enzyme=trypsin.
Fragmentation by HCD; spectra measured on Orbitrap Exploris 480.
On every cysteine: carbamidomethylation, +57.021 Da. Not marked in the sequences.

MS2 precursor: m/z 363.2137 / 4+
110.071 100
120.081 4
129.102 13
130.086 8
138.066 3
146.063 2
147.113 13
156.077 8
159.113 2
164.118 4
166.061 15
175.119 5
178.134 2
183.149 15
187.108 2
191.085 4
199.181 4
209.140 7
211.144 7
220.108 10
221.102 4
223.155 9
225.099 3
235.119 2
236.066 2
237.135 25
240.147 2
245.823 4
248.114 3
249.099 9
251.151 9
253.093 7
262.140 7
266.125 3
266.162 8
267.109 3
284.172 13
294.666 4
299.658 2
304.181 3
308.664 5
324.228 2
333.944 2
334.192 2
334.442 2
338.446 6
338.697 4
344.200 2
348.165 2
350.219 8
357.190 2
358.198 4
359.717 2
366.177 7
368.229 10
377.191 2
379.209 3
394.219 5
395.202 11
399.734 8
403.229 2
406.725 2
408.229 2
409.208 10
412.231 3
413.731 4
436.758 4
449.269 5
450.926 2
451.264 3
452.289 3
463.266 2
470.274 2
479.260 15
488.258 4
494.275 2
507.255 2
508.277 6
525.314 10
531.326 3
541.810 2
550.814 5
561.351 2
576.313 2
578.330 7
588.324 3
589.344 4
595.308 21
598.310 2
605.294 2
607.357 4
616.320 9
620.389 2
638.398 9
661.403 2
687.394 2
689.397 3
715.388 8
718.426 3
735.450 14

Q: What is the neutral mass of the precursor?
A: From (m/z − 1.00728) × 4 we get 1448.826 Da.

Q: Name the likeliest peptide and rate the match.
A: VHILDHPLIQHK (99%)

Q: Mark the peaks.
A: 147.113 is y1 +K, 284.172 is y2 +H, 412.231 is y3 +Q, 525.314 is y4 +I, 638.398 is y5 +L, 735.450 is y6 +P, 368.229 is y6²⁺, 245.823 is y6³⁺, 436.758 is y7²⁺ +H, 494.275 is y8²⁺ +D, 550.814 is y9²⁺ +L, 607.357 is y10²⁺ +I, 304.181 is y10⁴⁺, 450.926 is y11³⁺ +H, 338.446 is y11⁴⁺, 237.135 is b2 +VH, 350.219 is b3 +I, 578.330 is b5 +LD, 715.388 is b6 +H, 358.198 is b6²⁺, 406.725 is b7²⁺ +P, 463.266 is b8²⁺ +L, 129.102 is y1-H2O, 130.086 is y1-NH3, 266.162 is y2-H2O, 394.219 is y3-H2O, 395.202 is y3-NH3, 718.426 is y6-NH3, 359.717 is y6-NH3²⁺, 541.810 is y9-H2O²⁺, 209.140 is a2, 687.394 is a6, 183.149 is internal-PL-CO, 211.144 is internal-PL, 223.155 is internal-HI-CO, 225.099 is internal-DH-CO, 235.119 is internal-HP, 251.151 is internal-HI, 253.093 is internal-DH, 266.125 is internal-QH, 324.228 is internal-PLI, 366.177 is internal-LDH, 379.209 is internal-IQH, 452.289 is internal-PLIQ, 479.260 is internal-HILD, 589.344 is internal-PLIQH, 110.071 is immonium H, 338.697 is y11⁴⁺ 13C, 451.264 is y11³⁺ 13C